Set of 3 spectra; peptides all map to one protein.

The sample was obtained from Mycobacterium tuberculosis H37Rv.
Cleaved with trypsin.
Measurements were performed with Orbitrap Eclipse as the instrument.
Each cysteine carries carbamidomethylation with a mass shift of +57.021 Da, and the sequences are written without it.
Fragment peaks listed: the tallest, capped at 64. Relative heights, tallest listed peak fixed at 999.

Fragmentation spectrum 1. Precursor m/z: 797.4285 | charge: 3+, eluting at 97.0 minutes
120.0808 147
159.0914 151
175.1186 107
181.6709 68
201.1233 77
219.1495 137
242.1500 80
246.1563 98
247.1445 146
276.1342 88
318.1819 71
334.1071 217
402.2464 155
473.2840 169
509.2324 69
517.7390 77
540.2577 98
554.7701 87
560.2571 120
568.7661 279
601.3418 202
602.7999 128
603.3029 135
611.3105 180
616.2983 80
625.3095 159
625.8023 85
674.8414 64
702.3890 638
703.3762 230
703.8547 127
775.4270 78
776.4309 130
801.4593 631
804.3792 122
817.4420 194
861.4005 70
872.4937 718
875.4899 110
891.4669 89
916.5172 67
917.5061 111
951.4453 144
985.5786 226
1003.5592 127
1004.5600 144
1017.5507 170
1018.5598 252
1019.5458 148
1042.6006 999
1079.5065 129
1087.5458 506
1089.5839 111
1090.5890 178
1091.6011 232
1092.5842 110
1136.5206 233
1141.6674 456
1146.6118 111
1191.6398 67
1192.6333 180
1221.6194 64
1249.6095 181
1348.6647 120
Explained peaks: 175.1186: y1 +R; 246.1563: y2 +A; 402.2464: y4 +GV; 473.2840: y5 +A; 601.3418: y6 +Q; 702.3890: y7 +T; 801.4593: y8 +V; 872.4937: y9 +A; 985.5786: y10 +L; 1042.6006: y11 +G; 1141.6674: y12 +V; 804.3792: b9; 951.4453: b10 +F; 1079.5065: b11 +Q; 540.2577: b11++; 1136.5206: b12 +G; 568.7661: b12++; 1249.6095: b13 +I; 625.3095: b13++; 1348.6647: b14 +V; 674.8414: b14++; 560.2571: b12-NH3++; 616.2983: b13-H2O++; 1221.6194: a13; 201.1233: int. VT; 242.1500: int. GLA; 276.1342: int. FQ; 120.0808: Imm-F
Best hit: GAGQQHGPAFQGIVGLAVTQAGVAR (prob. 0.99)

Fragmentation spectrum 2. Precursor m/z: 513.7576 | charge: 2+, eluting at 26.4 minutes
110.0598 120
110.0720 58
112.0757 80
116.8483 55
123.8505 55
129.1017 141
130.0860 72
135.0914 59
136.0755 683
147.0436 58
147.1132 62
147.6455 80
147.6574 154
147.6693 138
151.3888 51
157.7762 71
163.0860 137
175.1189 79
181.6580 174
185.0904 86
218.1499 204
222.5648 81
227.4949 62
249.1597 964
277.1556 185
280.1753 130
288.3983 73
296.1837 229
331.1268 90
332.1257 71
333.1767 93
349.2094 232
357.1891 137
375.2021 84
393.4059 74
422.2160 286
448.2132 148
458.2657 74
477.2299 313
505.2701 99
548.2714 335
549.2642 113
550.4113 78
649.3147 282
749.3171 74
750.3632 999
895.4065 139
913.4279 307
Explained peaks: 147.1132: y1 +K; 218.1499: y2 +A; 333.1767: y3 +D; 477.2299: y5 +GS; 548.2714: y6 +A; 649.3147: y7 +T; 750.3632: y8 +T; 913.4279: y9 +Y; 277.1556: b2 +IY; 129.1017: y1-H2O; 130.0860: y1-NH3; 448.2132: y9-H2O++; 249.1597: a2; 331.1268: int. AGSD; 136.0755: Imm-Y
Best hit: IYTTAGSDAK (prob. 0.99)

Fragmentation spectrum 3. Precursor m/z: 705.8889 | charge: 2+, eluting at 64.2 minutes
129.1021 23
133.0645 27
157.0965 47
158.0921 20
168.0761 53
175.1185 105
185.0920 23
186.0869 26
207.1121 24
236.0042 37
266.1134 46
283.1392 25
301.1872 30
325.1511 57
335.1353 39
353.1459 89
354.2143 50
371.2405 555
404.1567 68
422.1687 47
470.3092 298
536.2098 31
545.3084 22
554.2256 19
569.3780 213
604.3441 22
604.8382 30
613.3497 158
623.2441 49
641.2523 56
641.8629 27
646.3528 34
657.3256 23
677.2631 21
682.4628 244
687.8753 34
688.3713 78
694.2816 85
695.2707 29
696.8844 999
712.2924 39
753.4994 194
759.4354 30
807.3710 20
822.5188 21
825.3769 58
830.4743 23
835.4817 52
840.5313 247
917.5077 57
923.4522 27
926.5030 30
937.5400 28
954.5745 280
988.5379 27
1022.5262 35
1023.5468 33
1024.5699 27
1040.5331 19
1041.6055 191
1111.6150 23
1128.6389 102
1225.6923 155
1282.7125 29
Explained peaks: 175.1185: y1 +R; 371.2405: y3 +PV; 470.3092: y4 +V; 569.3780: y5 +V; 682.4628: y6 +L; 753.4994: y7 +A; 840.5313: y8 +S; 954.5745: y9 +N; 1041.6055: y10 +S; 1128.6389: y11 +S; 1225.6923: y12 +P; 613.3497: y12++; 1282.7125: y13 +G; 641.8629: y13++; 186.0869: b2 +QG; 283.1392: b3 +P; 1040.5331: b11; 354.2143: y3-NH3; 822.5188: y8-H2O; 937.5400: y9-NH3; 1111.6150: y11-NH3; 604.3441: y12-H2O++; 604.8382: y12-NH3++; 168.0761: b2-H2O; 266.1134: b3-NH3; 353.1459: b4-NH3; 554.2256: b6-NH3; 641.2523: b7-NH3; 712.2924: b8-NH3; 825.3769: b9-NH3; 923.4522: b10-H2O; 1022.5262: b11-H2O; 158.0921: a2; 696.8844: precursor-H2O++; 157.0965: int. PS-CO; 185.0920: int. PS
Best hit: QGPSSNSALVVPVR (prob. 0.99)

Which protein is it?
Phenolphthiocerol/phthiocerol polyketide synthase subunit C (ppsC, P96202).